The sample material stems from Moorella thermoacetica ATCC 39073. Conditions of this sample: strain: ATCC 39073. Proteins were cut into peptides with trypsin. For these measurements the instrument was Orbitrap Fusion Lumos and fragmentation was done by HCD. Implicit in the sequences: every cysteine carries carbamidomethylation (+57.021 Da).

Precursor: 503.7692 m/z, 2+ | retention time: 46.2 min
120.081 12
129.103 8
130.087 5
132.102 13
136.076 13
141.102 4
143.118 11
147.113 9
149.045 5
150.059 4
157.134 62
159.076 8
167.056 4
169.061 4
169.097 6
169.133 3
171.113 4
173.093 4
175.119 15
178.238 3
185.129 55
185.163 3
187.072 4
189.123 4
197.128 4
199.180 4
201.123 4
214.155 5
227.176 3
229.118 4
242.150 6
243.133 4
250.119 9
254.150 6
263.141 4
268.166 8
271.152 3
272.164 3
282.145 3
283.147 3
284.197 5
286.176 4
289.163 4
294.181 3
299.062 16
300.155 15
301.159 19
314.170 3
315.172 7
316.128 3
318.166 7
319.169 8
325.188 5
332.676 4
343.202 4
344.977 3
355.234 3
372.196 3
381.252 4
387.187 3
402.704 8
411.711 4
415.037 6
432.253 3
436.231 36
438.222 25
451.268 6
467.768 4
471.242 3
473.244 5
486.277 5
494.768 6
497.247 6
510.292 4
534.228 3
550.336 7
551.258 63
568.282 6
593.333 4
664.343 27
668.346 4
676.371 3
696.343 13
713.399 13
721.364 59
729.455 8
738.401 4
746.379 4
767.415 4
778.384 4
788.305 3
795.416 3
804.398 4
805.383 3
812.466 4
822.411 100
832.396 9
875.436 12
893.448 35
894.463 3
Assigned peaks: 175.119 (y1 +R), 289.163 (y2 +N), 436.231 (y3 +F), 551.258 (y4 +D), 664.343 (y5 +I), 332.676 (y5++), 721.364 (y6 +G), 822.411 (y7 +T), 411.711 (y7++), 893.448 (y8 +A), 185.129 (b2 +LA), 286.176 (b3 +T), 271.152 (y2-H2O), 534.228 (y4-NH3), 804.398 (y7-H2O), 805.383 (y7-NH3), 402.704 (y7-H2O++), 875.436 (y8-H2O), 438.222 (y8-H2O++), 268.166 (b3-H2O), 325.188 (b4-H2O), 157.134 (a2), 494.768 (precursor-H2O++), 143.118 (int GI-CO), 159.076 (int TG), 171.113 (int GI), 173.093 (int AT), 201.123 (int ID-CO), 229.118 (int ID), 387.187 (int TGID), 120.081 (imm. F)
Rank 1: LATGIDFNR
How sure: 0.99
PTMs: none
Molecular formula: C44H71N13O14
Error: -0.5 ppm
Backbone bonds with an ion: 8 of 8
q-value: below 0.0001
Measured neutral mass: 1005.524 Da